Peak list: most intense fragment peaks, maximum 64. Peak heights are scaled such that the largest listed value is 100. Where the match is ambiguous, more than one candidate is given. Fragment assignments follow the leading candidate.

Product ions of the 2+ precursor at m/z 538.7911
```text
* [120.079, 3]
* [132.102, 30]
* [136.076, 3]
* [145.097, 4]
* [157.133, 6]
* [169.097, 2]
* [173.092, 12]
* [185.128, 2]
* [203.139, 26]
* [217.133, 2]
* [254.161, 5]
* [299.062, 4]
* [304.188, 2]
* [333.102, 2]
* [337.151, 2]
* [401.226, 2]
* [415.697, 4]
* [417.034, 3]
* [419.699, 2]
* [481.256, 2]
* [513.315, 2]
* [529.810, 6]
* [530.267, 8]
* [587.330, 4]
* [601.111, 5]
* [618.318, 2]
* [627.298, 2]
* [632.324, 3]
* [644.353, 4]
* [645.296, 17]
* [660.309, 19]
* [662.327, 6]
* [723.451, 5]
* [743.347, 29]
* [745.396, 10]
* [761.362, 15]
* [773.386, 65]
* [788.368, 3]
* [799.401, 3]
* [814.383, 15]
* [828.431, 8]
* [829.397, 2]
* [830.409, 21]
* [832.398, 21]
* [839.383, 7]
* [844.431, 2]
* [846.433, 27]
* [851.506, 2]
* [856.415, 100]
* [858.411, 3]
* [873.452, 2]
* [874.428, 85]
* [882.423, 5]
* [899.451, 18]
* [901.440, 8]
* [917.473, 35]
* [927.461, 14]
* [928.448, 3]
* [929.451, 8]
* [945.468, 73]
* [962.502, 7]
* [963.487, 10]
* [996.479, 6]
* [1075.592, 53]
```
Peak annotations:
* 132.10 = y(1)
* 203.14 = y(2)
* 304.19 = y(3)
* 963.49 = y(9)
* 587.33 = b(5)
* 644.35 = b(6)
* 773.39 = b(7)
* 874.43 = b(8)
* 945.47 = b(9)
* 185.13 = y(2)-H2O
* 856.42 = b(8)-H2O
* 927.46 = b(9)-H2O
* 928.45 = b(9)-NH3
* 745.40 = a(7)
* 530.27 = precursor-NH3++
* 145.10 = internal-TA-CO
* 173.09 = internal-TA
* 254.16 = internal-PR
* 660.31 = internal-PRGYGE
* 136.08 = Y immonium
ID: LPRGYGETAL
Reliability: almost certain
Lower-ranked matches: none in contention
Molecular formula: C48H77N13O15 | Theoretical neutral mass: 1075.5662 Da | Error: +1.3 ppm | Share of listed intensity explained: 56% | Residues the ladder does not order: P2-Y5

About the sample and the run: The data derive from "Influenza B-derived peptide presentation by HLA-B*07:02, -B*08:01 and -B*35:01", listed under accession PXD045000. The material is from Homo sapiens. Sample details: strain: C1R.B*07:02; material: B-lymphoblastoid cells; genotype: transfected with HLA-B*07:02; treatment: uninfected; extract: HLA class I peptides immunopurified with W6/32 antibody; fraction: pool 4. Keep in mind that nobody digested this sample with a protease before measuring it. Instrument = Q Exactive.